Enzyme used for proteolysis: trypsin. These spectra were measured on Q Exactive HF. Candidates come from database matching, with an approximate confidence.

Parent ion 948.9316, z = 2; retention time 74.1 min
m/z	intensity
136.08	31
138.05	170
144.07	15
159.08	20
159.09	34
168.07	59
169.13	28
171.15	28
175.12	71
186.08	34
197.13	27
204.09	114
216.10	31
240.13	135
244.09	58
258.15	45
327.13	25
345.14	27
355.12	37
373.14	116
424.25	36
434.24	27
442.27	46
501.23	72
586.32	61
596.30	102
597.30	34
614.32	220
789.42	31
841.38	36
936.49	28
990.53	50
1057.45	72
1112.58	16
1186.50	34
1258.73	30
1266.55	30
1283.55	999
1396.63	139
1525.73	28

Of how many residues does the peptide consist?
Length: 15 residues.

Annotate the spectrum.
136.08: immonium Y | 159.09: immonium W | 175.12: y1 | 216.10: a3 | 240.13: internal EK-H2O | 244.09: b3 | 258.15: internal EK | 345.14: a4 | 355.12: b4-H2O | 373.14: b4 | 442.27: internal AEKI | 501.23: b5 | 586.32: a6 | 596.30: b6-H2O | 614.32: b6 | 841.38: y5 | 1057.45: y7 | 1186.50: y8 | 1283.55: y9 | 1396.63: y10

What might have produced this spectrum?
GN[+0.9840]AEKIPESEMWWYR
Match confidence: strong, 95%
Also possible: none found

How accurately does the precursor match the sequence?
The calculated m/z equals 948.9329; accordingly, the error equals -1.4 ppm.